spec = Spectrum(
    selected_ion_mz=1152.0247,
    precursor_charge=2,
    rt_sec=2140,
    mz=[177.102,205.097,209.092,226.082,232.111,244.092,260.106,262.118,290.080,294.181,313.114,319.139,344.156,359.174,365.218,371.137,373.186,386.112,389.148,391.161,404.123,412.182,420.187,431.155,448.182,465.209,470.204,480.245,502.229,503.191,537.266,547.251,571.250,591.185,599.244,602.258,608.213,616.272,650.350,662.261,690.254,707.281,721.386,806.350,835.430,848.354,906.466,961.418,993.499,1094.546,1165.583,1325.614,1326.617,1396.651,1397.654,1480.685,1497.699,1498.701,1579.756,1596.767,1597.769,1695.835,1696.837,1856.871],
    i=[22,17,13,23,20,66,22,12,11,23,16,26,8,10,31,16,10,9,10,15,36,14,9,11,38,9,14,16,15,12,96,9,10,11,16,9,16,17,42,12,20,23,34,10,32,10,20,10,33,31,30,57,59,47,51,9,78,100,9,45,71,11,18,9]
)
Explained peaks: y2 +FK (294.181); y3 +A (365.218); y4 +D (480.245); y5 +G (537.266); y6 +I (650.350); y7 +A (721.386); y8 +N (835.430); y9 +A (906.466); y10 +S (993.499); y11 +T (1094.546); y12 +A (1165.583); y13 +C[Carbamidomethyl] (1325.614); y14 +A (1396.651); y15 +T (1497.699); y16 +V (1596.767); y17 +V (1695.835); b2 +GF (205.097); b3 +N (319.139); b4 +E (448.182); b5 +C[Carbamidomethyl] (608.213); b6 +V (707.281); b7 +V (806.350); b4-NH3 (431.155); b5-NH3 (591.185); b6-NH3 (690.254); a2 (177.102); a4 (420.187); int(NE-H2O) (226.082); int(C[Carbamidomethyl]V-CO) (232.111); int(NE) (244.092); int(C[Carbamidomethyl]V) (260.106); int(FN) (262.118); int(EC[Carbamidomethyl]) (290.080); int(SANA) (344.156); int(C[Carbamidomethyl]VV) (359.174); int(EC[Carbamidomethyl]V-H2O) (371.137); int(NEC[Carbamidomethyl]-H2O) (386.112); int(EC[Carbamidomethyl]V) (389.148); int(FNE) (391.161); int(NEC[Carbamidomethyl]) (404.123); int(NEC[Carbamidomethyl]V) (503.191); y13 iso1 (1326.617); y14 iso1 (1397.654); y15 iso1 (1498.701); y16 iso1 (1597.769); y17 iso1 (1696.837)
Likeliest peptide: GFNEC[Carbamidomethyl]VVTAC[Carbamidomethyl]ATSANAIGDAFK - almost certain, 99%
Mods: carbamidomethylation on C5 and carbamidomethylation on C10; Molecular formula: C97H151N27O34S2; Monoisotopic mass: 2302.0358 Da; Error: -0.4 ppm; Matched intensity: 87%; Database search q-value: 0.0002; Protein: 3-oxoacyl-[acyl-carrier-protein] synthase 2 (Cthe_0932, A3DDY7); Position in protein: 154-175

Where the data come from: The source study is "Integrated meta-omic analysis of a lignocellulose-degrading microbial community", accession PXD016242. The sample: organism: SEM1b microbial consortium (Ruminiclostridium thermocellum, Coprothermobacter proteolyticus, Methanothermobacter thermautotrophicus and others); material: cells from culture; medium: spruce cellulose medium; time: 13 h. enzyme=trypsin. Data were collected with HCD fragmentation on Q Exactive.